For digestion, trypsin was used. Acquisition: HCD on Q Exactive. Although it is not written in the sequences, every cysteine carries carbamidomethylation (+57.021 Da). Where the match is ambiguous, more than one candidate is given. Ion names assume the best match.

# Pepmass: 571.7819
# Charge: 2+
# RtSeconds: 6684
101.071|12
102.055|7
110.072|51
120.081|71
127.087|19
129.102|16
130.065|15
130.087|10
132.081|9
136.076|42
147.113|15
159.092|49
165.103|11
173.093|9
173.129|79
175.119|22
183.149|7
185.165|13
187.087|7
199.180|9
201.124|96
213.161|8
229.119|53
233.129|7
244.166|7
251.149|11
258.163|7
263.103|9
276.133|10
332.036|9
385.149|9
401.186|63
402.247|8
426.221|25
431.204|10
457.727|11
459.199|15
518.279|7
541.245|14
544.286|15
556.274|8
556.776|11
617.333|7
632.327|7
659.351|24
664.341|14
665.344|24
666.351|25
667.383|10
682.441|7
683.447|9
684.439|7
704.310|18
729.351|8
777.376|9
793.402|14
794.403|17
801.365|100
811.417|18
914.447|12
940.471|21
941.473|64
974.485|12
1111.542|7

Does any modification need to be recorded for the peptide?
No, nothing to report.

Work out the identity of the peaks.
175.119: y(1) +R
426.221: y(3) +HN
541.245: y(4) +D
704.310: y(5) +Y
801.365: y(6) +P
401.186: y(6)^2
914.447: y(7) +L
457.727: y(7)^2
229.119: b(2) +DI
201.124: a(2)
110.072: imm. H
136.076: imm. Y

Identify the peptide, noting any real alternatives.
DILPYDHNR - near certain